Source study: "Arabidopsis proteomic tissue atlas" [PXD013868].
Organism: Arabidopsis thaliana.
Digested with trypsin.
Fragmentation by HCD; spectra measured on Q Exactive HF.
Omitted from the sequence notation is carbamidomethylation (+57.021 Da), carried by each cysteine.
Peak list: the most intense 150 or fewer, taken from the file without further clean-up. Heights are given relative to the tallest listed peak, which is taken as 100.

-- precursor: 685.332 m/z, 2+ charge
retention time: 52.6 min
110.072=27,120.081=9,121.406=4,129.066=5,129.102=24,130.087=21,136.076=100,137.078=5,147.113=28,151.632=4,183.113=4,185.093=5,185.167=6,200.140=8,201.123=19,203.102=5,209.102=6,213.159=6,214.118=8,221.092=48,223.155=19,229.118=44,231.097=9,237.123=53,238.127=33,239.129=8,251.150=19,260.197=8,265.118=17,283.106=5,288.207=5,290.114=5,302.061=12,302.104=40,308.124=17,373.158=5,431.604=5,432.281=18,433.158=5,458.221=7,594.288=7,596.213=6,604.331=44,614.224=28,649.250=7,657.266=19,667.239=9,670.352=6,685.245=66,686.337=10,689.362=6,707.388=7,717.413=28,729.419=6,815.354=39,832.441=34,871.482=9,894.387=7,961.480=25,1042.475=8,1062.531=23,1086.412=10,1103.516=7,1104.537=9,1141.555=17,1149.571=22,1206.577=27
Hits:
#1 YGSTEDIGDTALK (0.90)
Theoretical neutral mass: 1368.6409 Da
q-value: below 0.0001
Precursor neutral mass: 1368.649 Da
Labelled peaks:
m/z 147.113: y(1)
m/z 260.197: y(2)
m/z 432.281: y(4)
m/z 604.331: y(6)
m/z 717.413: y(7)
m/z 832.441: y(8)
m/z 961.480: y(9)
m/z 1062.531: y(10)
m/z 1149.571: y(11)
m/z 1206.577: y(12)
m/z 221.092: b(2)
m/z 308.124: b(3)
m/z 129.102: y(1)-H2O
m/z 130.087: y(1)-NH3
m/z 290.114: b(3)-H2O
m/z 201.123: internal DI-CO
m/z 203.102: internal TE-CO
m/z 229.118: internal DI
m/z 231.097: internal TE
m/z 433.158: internal STED
m/z 136.076: imm Y
m/z 137.078: imm Y iso1